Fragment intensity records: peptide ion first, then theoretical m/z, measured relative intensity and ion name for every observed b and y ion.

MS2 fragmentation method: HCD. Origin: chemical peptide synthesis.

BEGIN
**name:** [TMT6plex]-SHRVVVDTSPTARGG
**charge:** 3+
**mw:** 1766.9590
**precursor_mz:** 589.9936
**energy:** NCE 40
MZ,abundance,annotation
133.061,6,y2
279.653,9,y6^2
305.685,29,b3^2
317.202,12,b1
355.219,9,b4^2
360.199,7,y4
404.753,14,b5^2
461.247,8,y5
511.801,100,b7^2
558.299,43,y6
562.325,10,b8^2
605.841,33,b9^2
645.331,21,y7
704.891,8,b11^2
740.409,8,b12^2
746.379,75,y8
861.406,29,y9
960.474,16,y10
1059.543,14,y11
1158.611,12,y12
END

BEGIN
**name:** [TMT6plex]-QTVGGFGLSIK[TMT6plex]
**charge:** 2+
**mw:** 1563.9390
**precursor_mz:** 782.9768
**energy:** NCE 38
MZ,abundance,annotation
358.229,100,b1
376.276,100,y1
459.276,75,b2
489.360,32,y2
558.345,42,b3
576.392,57,y3
615.366,22,b4
672.388,27,b5
689.476,13,y4
746.497,36,y5
819.456,21,b6
876.478,26,b7
893.566,11,y6
950.587,15,y7
989.562,20,b8
1007.609,49,y8
1076.594,18,b9
1106.677,18,y9
1189.678,9,b10
1207.725,25,y10
END

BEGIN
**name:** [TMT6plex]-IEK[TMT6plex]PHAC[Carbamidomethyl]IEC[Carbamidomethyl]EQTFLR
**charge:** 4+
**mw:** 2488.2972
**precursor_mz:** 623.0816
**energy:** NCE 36
MZ,abundance,annotation
175.119,33,y1
288.203,14,y2
343.254,7,b1
355.227,60,b5^3
378.906,36,b6^3
415.281,67,b3^2
432.250,76,b7^3
435.271,19,y3
463.807,31,b4^2
469.944,12,b8^3
472.297,9,b2
512.958,31,b9^3
532.337,100,b5^2
536.319,48,y4
566.302,5,b10^3
567.855,64,b6^2
609.316,7,b11^3
647.871,55,b7^2
664.378,47,y5
704.413,16,b8^2
768.934,34,b9^2
793.420,40,y6
829.555,5,b3
848.949,5,b10^2
913.471,9,b11^2
953.451,67,y7
1082.494,53,y8
1195.578,19,y9
1355.608,9,y10
1426.645,2,y11
END

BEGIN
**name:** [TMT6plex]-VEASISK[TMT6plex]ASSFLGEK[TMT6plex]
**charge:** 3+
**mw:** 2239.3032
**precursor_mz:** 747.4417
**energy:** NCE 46
MZ,abundance,annotation
329.239,72,b1
376.276,73,y1
458.281,100,b2
505.318,18,y2
529.318,57,b3
562.340,67,y3
587.366,20,b7^2
616.350,91,b4
622.884,9,b8^2
666.400,14,b9^2
675.424,33,y4
709.916,10,b10^2
712.929,2,y9^2
729.434,27,b5
756.445,6,y10^2
783.451,4,b11^2
812.987,2,y11^2
816.466,21,b6
822.492,15,y5
856.503,2,y12^2
868.503,3,b13^2
909.524,15,y6
996.556,18,y7
1067.593,15,y8
END